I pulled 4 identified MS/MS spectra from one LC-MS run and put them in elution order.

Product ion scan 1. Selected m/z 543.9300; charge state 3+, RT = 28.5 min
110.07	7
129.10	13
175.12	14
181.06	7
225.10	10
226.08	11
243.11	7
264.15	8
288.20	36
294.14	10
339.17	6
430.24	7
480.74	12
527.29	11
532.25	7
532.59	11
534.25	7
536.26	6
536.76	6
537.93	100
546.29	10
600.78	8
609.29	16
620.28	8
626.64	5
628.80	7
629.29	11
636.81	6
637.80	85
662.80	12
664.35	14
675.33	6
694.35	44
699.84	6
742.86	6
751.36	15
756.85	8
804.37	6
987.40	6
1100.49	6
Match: QNLGQEREEEEIR
Chance of being right: 90%
Fragment annotation: 175.12: y_1, 225.10: b_2-H2O, 226.08: b_2-NH3, 243.11: b_2, 288.20: y_2, 339.17: b_3-NH3, 480.74: y_7²⁺, 534.25: b_9-NH3²⁺, 536.26: y_8-H2O²⁺, 537.93: prec-H2O³⁺, 546.29: y_4, 600.78: y_9-NH3²⁺, 609.29: y_9²⁺, 628.80: y_10-H2O²⁺, 629.29: y_10-NH3²⁺, 637.80: y_10²⁺, 662.80: b_11-H2O²⁺, 675.33: y_5, 694.35: y_11²⁺, 742.86: y_12-NH3²⁺, 751.36: y_12²⁺, 804.37: y_6

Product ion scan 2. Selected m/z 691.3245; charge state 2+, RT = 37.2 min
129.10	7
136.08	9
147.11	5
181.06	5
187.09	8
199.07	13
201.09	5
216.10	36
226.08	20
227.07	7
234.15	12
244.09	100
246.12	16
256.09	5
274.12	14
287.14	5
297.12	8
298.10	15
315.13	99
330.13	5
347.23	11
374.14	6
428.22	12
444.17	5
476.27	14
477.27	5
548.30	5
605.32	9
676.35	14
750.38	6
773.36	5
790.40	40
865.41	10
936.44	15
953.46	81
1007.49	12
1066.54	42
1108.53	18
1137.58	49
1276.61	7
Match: NEALYNAEELSK isolated at M+1
Chance of being right: 90%
Fragment annotation: 129.10: y_1-H2O, 136.08: immonium Y, 147.11: y_1, 201.09: internal-EA, 216.10: a_2, 226.08: b_2-H2O, 227.07: b_2-NH3, 234.15: y_2, 244.09: b_2, 287.14: a_3, 297.12: b_3-H2O, 298.10: b_3-NH3, 315.13: b_3, 330.13: internal-AEE, 347.23: y_3, 428.22: b_4, 444.17: internal-NAEE, 476.27: y_4, 605.32: y_5, 676.35: y_6, 773.36: y_7-NH3, 790.40: y_7, 953.46: y_8, 1066.54: y_9, 1137.58: y_10

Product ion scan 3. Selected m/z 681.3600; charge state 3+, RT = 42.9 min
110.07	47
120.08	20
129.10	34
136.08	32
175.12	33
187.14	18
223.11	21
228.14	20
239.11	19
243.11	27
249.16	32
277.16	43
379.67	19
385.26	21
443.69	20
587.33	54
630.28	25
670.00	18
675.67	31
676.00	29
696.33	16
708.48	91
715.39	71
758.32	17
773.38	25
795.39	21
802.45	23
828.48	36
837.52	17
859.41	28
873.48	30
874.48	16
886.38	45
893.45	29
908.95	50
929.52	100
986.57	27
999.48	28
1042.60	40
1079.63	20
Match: KEDEGAQQLLTLQNQVAR isolated at M+1
Chance of being right: 90%
Fragment annotation: 175.12: y_1, 379.67: b_7²⁺, 587.33: y_5, 630.28: b_6, 715.39: y_6, 828.48: y_7, 929.52: y_8, 999.48: b_9, 1042.60: y_9

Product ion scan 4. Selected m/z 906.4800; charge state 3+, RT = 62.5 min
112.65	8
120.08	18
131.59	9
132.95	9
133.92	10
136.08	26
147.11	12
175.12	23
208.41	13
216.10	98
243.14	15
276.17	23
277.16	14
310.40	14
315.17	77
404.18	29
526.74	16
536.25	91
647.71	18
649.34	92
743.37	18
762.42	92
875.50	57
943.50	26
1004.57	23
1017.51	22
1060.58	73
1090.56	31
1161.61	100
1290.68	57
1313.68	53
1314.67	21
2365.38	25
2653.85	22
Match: LYDTHITVLDAALETGQLIIMETR isolated at M+1
Chance of being right: 90%
Fragment annotation: 136.08: immonium Y, 175.12: y_1, 243.14: internal-LE, 276.17: y_2, 277.16: b_2, 536.25: y_4, 649.34: y_5, 743.37: b_6, 762.42: y_6, 875.50: y_7, 943.50: b_8, 1060.58: y_9, 1290.68: y_11, 1313.68: b_12

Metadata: In terms of species, the sample is from Homo sapiens. The peptides result from digestion with trypsin. Dissociation method: HCD.